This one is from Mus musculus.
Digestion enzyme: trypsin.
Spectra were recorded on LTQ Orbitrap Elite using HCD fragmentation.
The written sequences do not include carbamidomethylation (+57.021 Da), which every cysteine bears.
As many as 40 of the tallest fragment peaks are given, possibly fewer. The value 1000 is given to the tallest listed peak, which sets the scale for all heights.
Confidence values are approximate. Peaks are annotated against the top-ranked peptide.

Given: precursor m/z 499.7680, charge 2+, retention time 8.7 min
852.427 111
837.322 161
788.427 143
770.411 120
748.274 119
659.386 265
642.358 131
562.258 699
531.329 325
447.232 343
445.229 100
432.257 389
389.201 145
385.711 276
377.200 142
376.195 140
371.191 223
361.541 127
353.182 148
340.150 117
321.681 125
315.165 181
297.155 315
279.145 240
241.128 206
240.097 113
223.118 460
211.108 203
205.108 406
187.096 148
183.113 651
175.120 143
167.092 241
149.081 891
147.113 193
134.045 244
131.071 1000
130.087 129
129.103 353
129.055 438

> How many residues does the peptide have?
Its length is 8 residues.

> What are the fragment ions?
m/z 129.103: y1-18
m/z 130.087: y1-17
m/z 147.113: y1
m/z 183.113: a2
m/z 211.108: b2
m/z 321.681: y5-17^2
m/z 340.150: b3
m/z 385.711: y6-18^2
m/z 432.257: y3
m/z 531.329: y4
m/z 642.358: y5-17
m/z 659.386: y5
m/z 770.411: y6-18
m/z 788.427: y6
m/z 852.427: b7

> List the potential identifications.
[Gln->pyro-Glu]-QVEQVREK, high, 99%

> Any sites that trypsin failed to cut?
No cut occurred after R6, so the count is 1.

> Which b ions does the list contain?
b2, b3 and b7.

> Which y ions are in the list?
y1, y3, y4, y5 and y6.

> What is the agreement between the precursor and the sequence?
We calculate m/z 499.7669, so the error is +2.2 ppm.